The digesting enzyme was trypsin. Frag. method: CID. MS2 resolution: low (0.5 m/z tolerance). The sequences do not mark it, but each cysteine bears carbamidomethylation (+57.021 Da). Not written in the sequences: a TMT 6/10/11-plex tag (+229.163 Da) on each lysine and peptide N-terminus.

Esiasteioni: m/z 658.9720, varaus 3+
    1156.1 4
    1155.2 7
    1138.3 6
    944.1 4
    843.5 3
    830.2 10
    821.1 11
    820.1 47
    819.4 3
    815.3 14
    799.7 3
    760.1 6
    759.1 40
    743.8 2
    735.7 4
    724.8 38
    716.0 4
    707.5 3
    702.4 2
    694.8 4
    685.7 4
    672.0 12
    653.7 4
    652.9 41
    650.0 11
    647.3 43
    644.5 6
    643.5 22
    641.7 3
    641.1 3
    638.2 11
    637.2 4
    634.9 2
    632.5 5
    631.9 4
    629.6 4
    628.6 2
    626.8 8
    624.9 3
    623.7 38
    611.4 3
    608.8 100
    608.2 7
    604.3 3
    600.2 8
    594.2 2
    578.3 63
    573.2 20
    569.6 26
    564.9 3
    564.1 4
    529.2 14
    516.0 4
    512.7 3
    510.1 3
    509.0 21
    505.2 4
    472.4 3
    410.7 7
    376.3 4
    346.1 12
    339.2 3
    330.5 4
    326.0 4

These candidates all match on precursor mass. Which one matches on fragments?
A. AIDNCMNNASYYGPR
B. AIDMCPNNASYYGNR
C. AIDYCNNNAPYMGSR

Selected: B, AIDMCPNNASYYGNR. Matched b and y ions stand at 2 for A, 11 for B and 2 for C.

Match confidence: almost certain
Labelled peaks: 346.1 (y3), 509.0 (y4), 672.0 (y5), 759.1 (y6), 830.2 (y7), 1155.2 (y10), 578.3 (y10²⁺), 529.2 (b3), 820.1 (b5), 573.2 (b8²⁺), 608.8 (b9²⁺), 815.3 (b12²⁺), 724.8 (b11-H2O²⁺), 569.6 (y10-NH3²⁺ or y10-H2O²⁺), 643.5 (b10-H2O²⁺ or b10-NH3²⁺), 652.9 (precursor-H2O³⁺), 510.1 (y4 M+1), 760.1 (y6 M+1), 821.1 (b5 M+1), 1156.1 (y10 M+1)